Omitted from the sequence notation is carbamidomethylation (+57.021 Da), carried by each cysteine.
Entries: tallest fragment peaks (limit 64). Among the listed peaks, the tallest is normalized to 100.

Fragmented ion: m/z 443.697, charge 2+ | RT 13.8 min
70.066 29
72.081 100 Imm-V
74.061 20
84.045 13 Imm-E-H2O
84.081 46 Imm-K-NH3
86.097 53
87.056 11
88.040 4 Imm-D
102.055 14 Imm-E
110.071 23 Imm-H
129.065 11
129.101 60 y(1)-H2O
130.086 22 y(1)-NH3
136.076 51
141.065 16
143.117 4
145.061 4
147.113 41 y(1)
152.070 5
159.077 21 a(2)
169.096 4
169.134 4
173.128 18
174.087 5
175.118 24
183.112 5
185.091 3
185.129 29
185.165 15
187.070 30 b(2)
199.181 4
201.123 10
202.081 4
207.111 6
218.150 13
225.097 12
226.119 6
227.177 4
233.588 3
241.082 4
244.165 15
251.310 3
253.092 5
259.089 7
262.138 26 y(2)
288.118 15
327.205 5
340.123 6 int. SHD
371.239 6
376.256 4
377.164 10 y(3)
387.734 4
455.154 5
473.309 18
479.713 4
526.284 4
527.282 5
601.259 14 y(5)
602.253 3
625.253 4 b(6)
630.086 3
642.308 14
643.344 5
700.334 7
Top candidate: GEVSHDDK
Posterior probability: 98%
Formula: C35H55N11O16 | Calculated monoisotopic mass: 885.3828 Da | Precursor neutral mass: 885.379 Da | Termini: one end was not made by the enzyme | Order taken from the database: G1-E2, S4-H5

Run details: The sample material stems from Saccharomyces cerevisiae. Sample conditions: strain: S288c (ATCC 204508); material: tryptic digest of whole cells with spiked-in protein digests; spike-in mixture: sample 1. Protease for the digest: trypsin. Which instrument and fragmentation? Q Exactive and HCD.